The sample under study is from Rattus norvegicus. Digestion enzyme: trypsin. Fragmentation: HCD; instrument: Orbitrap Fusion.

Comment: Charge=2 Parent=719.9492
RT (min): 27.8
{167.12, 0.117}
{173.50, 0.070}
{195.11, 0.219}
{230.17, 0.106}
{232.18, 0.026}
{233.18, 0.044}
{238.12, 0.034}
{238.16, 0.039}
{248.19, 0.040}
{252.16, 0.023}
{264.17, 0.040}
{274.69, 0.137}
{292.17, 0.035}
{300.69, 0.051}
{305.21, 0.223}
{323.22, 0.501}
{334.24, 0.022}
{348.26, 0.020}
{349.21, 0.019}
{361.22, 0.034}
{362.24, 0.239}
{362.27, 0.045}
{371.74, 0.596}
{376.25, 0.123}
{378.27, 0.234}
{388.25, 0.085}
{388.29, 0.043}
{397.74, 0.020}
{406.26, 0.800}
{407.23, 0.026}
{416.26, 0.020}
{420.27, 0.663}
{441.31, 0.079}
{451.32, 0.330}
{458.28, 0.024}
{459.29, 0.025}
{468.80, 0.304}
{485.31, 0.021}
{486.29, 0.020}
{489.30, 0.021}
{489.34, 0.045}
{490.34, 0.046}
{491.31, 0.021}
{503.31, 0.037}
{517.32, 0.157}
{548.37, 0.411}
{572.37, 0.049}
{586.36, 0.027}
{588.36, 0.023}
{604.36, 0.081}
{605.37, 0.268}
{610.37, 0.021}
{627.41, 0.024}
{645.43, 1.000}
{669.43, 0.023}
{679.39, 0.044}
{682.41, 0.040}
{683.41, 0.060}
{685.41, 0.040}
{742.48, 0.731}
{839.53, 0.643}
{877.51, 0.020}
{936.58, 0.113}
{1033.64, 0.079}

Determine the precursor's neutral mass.
1437.884 Da; that is (m/z − 1.00728) times 2.

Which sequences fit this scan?
[TMTpro]-TPPPPPPK[TMTpro]
Estimated confidence: 99%

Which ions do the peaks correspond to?
int PP-CO at 167.12 | int PP at 195.11 | int PPP at 292.17 | whole tag at 305.21 | y(4)++ at 371.74 | a(1) at 378.27 | b(1) at 406.26 | y(5)++ at 420.27 | y(1) at 451.32 | y(6)++ at 468.80 | b(2)-H2O at 485.31 | b(2) at 503.31 | y(7)++ at 517.32 | y(2) at 548.37 | a(3) at 572.37 | y(3)-H2O at 627.41 | y(3) at 645.43 | y(4) at 742.48 | y(5) at 839.53 | y(6) at 936.58 | y(7) at 1033.64

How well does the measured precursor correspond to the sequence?
A theoretical m/z of 719.9493 puts the error at -0.2 ppm.

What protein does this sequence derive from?
Dedicator of cyto-kinesis 1 (Dock1, A0ABK0LYE1), residues 1864 to 1871.

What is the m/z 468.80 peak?
The signal at m/z 468.80 is annotated y(6)++: the last 6 residues (PPPPPK), charge 2+.